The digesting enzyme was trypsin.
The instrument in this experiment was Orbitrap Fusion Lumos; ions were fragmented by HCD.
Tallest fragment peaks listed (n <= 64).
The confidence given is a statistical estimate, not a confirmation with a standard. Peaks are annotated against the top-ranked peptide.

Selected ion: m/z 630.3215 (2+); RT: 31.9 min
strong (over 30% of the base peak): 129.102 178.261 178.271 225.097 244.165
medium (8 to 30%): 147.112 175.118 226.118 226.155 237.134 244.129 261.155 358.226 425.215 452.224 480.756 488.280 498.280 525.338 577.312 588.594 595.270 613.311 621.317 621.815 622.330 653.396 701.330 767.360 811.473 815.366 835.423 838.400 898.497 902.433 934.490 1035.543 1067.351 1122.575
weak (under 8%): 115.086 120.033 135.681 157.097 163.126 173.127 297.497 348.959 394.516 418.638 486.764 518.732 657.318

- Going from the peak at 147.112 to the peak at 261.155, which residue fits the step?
  The gap is 114.043, which matches asparagine (N), residue mass 114.043.

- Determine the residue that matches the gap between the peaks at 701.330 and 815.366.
  The residue mass of asparagine (N) is 114.043, which matches the gap of 114.036.

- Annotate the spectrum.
  147.11 [y(1) +K], 261.16 [y(2) +N], 835.42 [y(7)], 934.49 [y(8) +V], 1035.54 [y(9) +T], 1122.58 [y(10) +S], 225.10 [b(2) +HS], 425.22 [b(4) +TV], 701.33 [b(6) +FE], 815.37 [b(7) +N], 129.10 [y(1)-H2O], 244.13 [y(2)-NH3], 621.32 [parent-H2O++], 621.82 [parent-H2O++ M+1]

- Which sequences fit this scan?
  HSTVFENLANK
Probability correct: 99%

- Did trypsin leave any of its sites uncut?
  The peptide contains none.

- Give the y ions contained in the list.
  y1, y2, y7, y8, y9 and y10.

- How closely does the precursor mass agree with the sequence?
  Calc. m/z 630.3226, error -1.7 ppm.

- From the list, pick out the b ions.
  b2, b4, b6 and b7.